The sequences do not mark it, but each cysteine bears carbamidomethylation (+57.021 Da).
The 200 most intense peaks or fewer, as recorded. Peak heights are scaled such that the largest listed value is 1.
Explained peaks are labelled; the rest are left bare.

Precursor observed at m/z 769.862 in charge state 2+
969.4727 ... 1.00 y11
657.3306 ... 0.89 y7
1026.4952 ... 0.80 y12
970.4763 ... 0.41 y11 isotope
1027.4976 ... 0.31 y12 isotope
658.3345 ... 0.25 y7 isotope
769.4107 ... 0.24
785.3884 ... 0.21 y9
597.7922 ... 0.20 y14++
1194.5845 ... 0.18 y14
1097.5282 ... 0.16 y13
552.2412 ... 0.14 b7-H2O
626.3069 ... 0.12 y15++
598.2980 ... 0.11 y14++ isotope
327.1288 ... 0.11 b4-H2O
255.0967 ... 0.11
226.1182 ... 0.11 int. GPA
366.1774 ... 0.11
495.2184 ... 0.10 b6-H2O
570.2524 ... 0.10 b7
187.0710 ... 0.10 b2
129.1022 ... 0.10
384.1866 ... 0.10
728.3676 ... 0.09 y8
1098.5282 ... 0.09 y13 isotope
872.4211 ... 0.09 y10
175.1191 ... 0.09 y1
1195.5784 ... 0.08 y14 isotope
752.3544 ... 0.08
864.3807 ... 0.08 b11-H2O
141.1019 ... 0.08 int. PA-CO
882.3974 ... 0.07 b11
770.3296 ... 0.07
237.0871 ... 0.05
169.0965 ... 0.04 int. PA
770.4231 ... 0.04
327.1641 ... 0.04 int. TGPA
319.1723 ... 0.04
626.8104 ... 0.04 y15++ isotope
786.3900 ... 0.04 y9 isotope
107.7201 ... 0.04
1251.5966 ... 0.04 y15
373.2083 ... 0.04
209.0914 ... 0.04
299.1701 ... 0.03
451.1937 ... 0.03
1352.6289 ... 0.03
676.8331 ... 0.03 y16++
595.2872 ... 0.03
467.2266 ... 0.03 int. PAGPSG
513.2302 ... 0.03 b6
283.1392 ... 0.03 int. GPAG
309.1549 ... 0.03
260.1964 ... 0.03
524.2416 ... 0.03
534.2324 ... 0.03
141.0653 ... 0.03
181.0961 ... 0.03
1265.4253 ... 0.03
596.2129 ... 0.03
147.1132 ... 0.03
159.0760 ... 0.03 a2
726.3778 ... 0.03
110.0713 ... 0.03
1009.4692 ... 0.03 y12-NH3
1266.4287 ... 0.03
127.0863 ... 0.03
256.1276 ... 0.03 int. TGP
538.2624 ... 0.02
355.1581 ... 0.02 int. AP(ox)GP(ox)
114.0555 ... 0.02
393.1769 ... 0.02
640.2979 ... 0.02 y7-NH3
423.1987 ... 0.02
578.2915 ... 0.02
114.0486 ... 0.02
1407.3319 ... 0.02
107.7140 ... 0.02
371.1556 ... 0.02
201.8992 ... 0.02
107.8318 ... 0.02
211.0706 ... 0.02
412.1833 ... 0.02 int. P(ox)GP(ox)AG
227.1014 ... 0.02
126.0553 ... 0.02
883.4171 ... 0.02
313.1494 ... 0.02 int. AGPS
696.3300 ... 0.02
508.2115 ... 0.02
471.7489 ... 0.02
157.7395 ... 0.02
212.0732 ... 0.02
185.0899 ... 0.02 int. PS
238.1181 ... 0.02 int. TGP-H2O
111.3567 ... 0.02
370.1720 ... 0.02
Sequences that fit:
  GETGPAGPSGAP(ox)GP(ox)AGAR (tentative, 40%)

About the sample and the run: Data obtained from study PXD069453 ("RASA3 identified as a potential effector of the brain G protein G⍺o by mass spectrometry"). This one is from Mus musculus. Sample conditions: material: whole brain lysate immunoprecipitate; treatment: anti-Gαo IP, GTPγS; dose: 100 µM nucleotide; extract: gel plug in-gel tryptic digest. Proteins were digested with trypsin. Note that the data were acquired on Q Exactive Plus with HCD fragmentation.